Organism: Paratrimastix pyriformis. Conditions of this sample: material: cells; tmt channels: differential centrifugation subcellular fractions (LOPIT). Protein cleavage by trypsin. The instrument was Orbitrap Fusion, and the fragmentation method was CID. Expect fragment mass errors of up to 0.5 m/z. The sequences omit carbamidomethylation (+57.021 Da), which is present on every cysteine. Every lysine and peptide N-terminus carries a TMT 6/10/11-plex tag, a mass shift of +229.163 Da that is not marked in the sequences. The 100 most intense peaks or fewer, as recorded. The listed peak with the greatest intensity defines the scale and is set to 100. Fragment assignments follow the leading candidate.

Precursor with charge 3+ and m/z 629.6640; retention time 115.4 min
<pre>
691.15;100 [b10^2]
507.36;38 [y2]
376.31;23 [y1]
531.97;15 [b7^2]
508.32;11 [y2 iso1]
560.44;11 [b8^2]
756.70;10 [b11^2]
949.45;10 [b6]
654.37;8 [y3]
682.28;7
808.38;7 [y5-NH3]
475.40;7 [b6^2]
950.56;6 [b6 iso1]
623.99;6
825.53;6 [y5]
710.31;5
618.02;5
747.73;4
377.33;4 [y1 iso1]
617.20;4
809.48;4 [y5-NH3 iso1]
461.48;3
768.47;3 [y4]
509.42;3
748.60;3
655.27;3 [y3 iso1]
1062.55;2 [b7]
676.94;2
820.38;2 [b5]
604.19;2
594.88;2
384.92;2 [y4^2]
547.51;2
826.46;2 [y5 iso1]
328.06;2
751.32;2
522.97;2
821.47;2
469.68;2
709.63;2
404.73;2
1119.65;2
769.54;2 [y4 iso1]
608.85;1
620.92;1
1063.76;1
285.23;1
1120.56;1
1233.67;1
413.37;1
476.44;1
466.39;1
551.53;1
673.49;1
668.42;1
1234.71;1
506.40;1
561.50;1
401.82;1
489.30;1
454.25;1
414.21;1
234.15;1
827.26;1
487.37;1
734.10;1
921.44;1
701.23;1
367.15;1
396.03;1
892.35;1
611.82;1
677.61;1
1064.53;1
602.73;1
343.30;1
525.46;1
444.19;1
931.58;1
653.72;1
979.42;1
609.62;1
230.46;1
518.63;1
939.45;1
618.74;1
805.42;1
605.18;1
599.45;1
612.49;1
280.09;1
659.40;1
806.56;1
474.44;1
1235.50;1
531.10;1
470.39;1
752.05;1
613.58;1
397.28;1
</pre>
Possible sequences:
1. LTCSEELGNFMK - 99%
PTMs: only the fixed ones; Molecular formula: C76[13C]8H137N17[15N]2O25S2; Theoretical neutral mass: 1885.9684 Da; Precursor mass error: +1.0 ppm; Matched intensity: 73%; Backbone bonds with an ion: 7 of 11; Protein's organism: Paratrimastix pyriformis